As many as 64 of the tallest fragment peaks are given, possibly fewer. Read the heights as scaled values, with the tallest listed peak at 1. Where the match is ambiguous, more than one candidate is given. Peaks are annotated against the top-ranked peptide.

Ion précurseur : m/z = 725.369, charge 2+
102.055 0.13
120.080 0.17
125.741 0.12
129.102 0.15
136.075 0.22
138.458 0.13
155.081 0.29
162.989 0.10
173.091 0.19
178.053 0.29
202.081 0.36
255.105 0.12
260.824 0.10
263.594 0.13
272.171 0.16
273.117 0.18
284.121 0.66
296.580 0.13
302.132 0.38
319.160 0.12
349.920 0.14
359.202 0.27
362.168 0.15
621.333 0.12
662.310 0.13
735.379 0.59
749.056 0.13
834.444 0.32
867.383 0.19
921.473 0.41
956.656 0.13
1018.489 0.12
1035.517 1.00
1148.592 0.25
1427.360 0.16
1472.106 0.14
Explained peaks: y(2)+ +PR 272.17, y(3)+ +S 359.20, y(5)+ +YV 621.33, y(6)+ +N 735.38, y(7)+ +V 834.44, y(8)+ +S 921.47, y(9)+ +N 1035.52, y(10)+ +I 1148.59, b(2)+ +AT 173.09, b(3)+ +E 302.13, y(9)-NH3+ 1018.49, b(2)-H2O+ 155.08, b(3)-H2O+ 284.12, internal NS 202.08, immonium E 102.06, immonium Y 136.08
Peptide matches:
- ATEINSVNYVSPR [99%]
Elemental formula: C62H100N18O22; Monoisotopic mass: 1448.7260 Da; Bond coverage: 9 of 12; Precursor neutral mass: 1448.723 Da; Residues the ladder does not order: A1-T2, Y9-V10, P12-R13

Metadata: Proteins were proteolysed with trypsin. Fragmentation was carried out by HCD, with Q Exactive as the instrument.